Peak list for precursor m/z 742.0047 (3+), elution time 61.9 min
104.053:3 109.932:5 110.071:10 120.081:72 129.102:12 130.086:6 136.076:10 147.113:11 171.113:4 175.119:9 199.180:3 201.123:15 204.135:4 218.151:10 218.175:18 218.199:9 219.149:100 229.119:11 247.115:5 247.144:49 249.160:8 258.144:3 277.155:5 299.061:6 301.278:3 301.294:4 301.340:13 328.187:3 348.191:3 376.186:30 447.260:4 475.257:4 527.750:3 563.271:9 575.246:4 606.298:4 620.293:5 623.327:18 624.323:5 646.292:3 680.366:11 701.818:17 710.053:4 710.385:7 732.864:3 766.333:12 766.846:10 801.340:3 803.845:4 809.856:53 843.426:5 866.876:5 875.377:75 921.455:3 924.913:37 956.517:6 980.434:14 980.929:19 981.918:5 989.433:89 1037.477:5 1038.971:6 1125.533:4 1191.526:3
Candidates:
1) FVEVMSEYNATQSDYRER [99%]
PTMs: none
Elemental formula: C95H142N26O34S
Monoisotopic mass: 2222.9902 Da
Mass error: +0.9 ppm
Matched intensity: 77%
Source protein: Syntaxin-1A (Stx1a, O35526)
Peak assignments:
ion	m/z
imm. M	104.05
imm. F	120.08
imm. Y	136.08
y1	175.12
int(VE-CO)	201.12
a2	219.15
int(VE)	229.12
b2	247.14
int(VEV)	328.19
a3	348.19
b3	376.19
a4	447.26
b4	475.26
y8++	527.75
y9++	563.27
b5	606.30
y10++	620.29
y4	623.33
y11++	701.82
y12++	766.33
y13-NH3++	801.34
y13++	809.86
y14-NH3++	866.88
y14++	875.38
y15++	924.91
y16-H2O++	980.43
y16-NH3++	980.93
y16++	989.43
y8-NH3	1037.48
y17++	1038.97
y9	1125.53

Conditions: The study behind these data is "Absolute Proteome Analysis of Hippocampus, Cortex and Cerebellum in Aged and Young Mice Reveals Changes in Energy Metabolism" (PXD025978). Material from Mus musculus was analysed. Recorded for this sample: strain: C57BL/10J; extract: SDS lysate, MED FASP LysC and trypsin digest. Proteolysis was carried out with trypsin. Instrument and fragmentation method: Q Exactive HF, HCD.